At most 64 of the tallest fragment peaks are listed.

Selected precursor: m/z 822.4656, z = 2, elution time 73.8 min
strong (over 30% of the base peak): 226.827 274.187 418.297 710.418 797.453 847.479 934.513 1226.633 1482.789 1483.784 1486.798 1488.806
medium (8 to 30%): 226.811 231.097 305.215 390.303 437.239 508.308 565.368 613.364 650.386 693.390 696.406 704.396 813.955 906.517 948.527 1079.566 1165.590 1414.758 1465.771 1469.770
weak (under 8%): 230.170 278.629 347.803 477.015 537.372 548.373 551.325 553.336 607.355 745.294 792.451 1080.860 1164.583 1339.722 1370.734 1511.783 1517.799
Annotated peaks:
m/z 274.187: y2 +VR
m/z 613.364: y5 +PLE
m/z 710.418: y6 +P
m/z 847.479: y7 +H
m/z 948.527: y8 +T
m/z 1079.566: y9 +M
m/z 1226.633: y10 +F
m/z 418.297: b1 +[TMTpro]-L
m/z 565.368: b2 +F
m/z 696.406: b3 +M
m/z 797.453: b4 +T
m/z 934.513: b5 +H
m/z 1370.734: b9
m/z 693.390: y6-NH3
m/z 390.303: a1
m/z 537.372: a2
m/z 906.517: a5
m/z 813.955: parent-NH3^2
m/z 437.239: internal-PPLE
m/z 305.215: whole tag
Suggested sequence: [TMTpro]-LFMTHPPLEVR
Assignment confidence: 99%
Formula: C70[13C]7H123N17[15N]2O18S | Share of listed intensity explained: 44% | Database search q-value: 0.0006 | Protein: Protease HtpX homolog (htpX, Q6MNG9) | Precursor neutral mass: 1642.917 Da | Residues whose order the peaks leave open: P7-E9, V10-R11

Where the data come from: The sample is from Bdellovibrio bacteriovorus HD100. Conditions of this sample: strain: HD100 and K-12 MG1655; material: cell pellet; genotype: wild type; medium: Ca/HEPES buffer. Protease: trypsin. The instrument used was Orbitrap Fusion Lumos.